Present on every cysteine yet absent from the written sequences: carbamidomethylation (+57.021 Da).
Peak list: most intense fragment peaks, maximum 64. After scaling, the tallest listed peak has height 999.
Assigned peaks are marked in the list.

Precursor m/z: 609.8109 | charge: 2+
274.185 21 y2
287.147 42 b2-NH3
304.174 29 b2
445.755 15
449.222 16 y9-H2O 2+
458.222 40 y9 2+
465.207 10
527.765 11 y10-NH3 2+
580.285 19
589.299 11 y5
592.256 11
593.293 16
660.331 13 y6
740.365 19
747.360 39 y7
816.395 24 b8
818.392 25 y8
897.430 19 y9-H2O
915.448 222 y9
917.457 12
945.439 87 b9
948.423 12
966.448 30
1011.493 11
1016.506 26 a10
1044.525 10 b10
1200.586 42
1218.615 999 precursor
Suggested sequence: FRPASAGEEVR
ID confidence: 99%
Modified residues: none | Elemental formula: C52H83N17O17 | Precursor error: -6.6 ppm

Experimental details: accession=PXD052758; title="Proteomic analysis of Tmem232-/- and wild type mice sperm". The sample material stems from Mus musculus. Sample details: material: sperm from caudal epididymis; time: 8 weeks old; multiplexed genotypes: Tmem232 knockout and wild type. Protease: trypsin. Data acquired on timsTOF Pro. Note that fragments of known charge are reported as if singly charged.